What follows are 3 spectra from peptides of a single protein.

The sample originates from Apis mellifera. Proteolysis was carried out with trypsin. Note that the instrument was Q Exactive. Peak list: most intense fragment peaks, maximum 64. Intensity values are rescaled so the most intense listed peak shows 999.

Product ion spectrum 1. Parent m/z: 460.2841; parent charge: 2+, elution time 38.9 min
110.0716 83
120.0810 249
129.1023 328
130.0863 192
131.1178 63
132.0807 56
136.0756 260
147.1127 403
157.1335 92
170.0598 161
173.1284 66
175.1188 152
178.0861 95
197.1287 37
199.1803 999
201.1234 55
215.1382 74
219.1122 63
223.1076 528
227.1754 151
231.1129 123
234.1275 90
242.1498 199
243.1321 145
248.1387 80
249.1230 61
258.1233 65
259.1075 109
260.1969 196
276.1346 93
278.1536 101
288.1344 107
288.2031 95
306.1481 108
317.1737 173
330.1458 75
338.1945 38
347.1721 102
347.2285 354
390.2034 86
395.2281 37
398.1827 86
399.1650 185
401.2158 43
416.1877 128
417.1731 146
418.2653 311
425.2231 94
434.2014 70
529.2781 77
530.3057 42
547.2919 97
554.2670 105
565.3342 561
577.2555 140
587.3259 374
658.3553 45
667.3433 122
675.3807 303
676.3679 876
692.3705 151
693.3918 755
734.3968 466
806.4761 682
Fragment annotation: 120.0810 immonium F; 129.1023 y1-H2O; 130.0863 y1-NH3; 147.1127 y1; 199.1803 a2; 201.1234 y4-NH3^2; 219.1122 internal FA; 227.1754 b2; 242.1498 internal LQ; 248.1387 internal QF-CO; 260.1969 y2; 276.1346 internal QF; 338.1945 y6-H2O^2; 347.1721 internal QFA; 347.2285 y3; 395.2281 y7-NH3^2; 418.2653 y4; 434.2014 internal QFAS; 565.3342 y5; 675.3807 y6-H2O; 676.3679 y6-NH3; 693.3918 y6; 806.4761 y7
Leading candidate: ILQFASLK - high, 99%

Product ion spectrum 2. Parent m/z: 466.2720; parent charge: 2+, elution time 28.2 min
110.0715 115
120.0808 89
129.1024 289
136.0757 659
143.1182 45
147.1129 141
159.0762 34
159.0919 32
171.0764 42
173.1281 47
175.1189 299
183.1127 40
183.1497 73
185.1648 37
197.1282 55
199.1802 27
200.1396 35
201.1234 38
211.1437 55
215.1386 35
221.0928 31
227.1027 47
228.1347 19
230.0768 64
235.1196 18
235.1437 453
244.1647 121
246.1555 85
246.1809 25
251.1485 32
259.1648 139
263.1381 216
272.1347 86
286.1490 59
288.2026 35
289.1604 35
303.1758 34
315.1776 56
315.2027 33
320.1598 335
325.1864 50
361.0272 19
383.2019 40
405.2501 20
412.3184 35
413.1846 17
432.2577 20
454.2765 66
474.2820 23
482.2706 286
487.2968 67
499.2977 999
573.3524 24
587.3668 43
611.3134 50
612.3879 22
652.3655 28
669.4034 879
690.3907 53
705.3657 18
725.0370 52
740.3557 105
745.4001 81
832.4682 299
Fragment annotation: 136.0757 immonium Y; 175.1189 y1; 183.1497 internal IP-CO; 200.1396 internal IN-CO; 211.1437 internal IP; 221.0928 internal YG; 228.1347 internal IN; 235.1437 a2; 263.1381 b2; 272.1347 y2-NH3; 289.1604 y2; 320.1598 b3; 325.1864 internal PIN; 482.2706 y4-NH3; 499.2977 y4; 612.3879 y5; 669.4034 y6; 832.4682 y7
Leading candidate: VYGIPINR - high, 99%

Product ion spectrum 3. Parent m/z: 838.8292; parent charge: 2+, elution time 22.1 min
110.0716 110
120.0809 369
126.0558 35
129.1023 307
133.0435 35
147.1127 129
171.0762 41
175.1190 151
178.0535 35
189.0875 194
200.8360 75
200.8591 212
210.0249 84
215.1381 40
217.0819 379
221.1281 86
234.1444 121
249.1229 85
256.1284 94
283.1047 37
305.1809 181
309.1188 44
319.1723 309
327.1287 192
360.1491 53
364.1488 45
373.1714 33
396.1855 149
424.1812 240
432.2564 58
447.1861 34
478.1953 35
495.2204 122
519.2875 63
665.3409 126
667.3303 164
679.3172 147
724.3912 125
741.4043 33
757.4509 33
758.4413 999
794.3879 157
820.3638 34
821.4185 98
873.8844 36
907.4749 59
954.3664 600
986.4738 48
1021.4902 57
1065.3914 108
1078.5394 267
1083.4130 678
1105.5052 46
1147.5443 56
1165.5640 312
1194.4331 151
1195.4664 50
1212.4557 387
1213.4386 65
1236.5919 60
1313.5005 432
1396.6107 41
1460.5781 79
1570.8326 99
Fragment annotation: 120.0809 immonium F; 133.0435 immonium C(cam); 175.1190 y1; 189.0875 a2; 217.0819 b2; 221.1281 internal FT-CO; 249.1229 internal FT; 319.1723 y3; 364.1488 b3; 432.2564 y4; 447.1861 b4-H2O; 519.2875 y5; 679.3172 y6; 954.3664 y8; 1065.3914 y9-H2O; 1083.4130 y9; 1194.4331 y10-H2O; 1212.4557 y10; 1313.5005 y11; 1460.5781 y12
Leading candidate: SEFTEEDC(cam)C(cam)SIGSR - high, 99%

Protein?
E1 ubiquitin-activating enzyme (410958, A0A7M7R561).

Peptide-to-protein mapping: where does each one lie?
ILQFASLK (299-306), SEFTEEDCCSIGSR (433-446), VYGIPINR (770-777).

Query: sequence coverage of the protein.
Out of 1049 residues, 30; that is 3%.